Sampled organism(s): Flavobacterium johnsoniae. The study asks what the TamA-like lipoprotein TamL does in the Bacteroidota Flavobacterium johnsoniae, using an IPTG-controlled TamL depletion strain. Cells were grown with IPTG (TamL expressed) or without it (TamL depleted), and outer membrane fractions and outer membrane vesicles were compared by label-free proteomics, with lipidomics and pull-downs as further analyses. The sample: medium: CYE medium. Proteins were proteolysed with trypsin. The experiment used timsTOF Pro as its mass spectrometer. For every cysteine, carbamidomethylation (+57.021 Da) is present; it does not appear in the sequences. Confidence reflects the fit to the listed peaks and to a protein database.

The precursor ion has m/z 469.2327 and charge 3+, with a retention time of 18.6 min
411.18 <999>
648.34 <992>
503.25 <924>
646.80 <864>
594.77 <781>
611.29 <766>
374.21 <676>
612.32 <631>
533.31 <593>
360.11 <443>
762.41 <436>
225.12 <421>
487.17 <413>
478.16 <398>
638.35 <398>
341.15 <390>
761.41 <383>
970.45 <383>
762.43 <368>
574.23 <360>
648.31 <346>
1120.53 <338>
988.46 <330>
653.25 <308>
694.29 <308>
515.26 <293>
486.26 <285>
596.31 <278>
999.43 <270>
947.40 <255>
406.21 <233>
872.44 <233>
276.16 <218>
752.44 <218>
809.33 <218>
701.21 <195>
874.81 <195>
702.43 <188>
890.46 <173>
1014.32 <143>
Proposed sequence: LATDDELDKETR
Confidence in the match: high, 99%
Molecular formula: C57H96N16O25
Error: +2.1 ppm
Bonds covered: 9 of 11
Protein's organism: Flavobacterium johnsoniae
Observed mass: 1404.676 Da
Stretches of unproven order: K9-E10, T11-R12
What each peak is: 276.16 -> y2, 360.11 -> int DDE, 486.26 -> int ELDK, 503.25 -> y8++, 533.31 -> y4, 611.29 -> y10++, 646.80 -> y11++, 648.34 -> y5, 761.41 -> y6, 872.44 -> y7-H2O, 890.46 -> y7, 988.46 -> y8-NH3, 1120.53 -> y9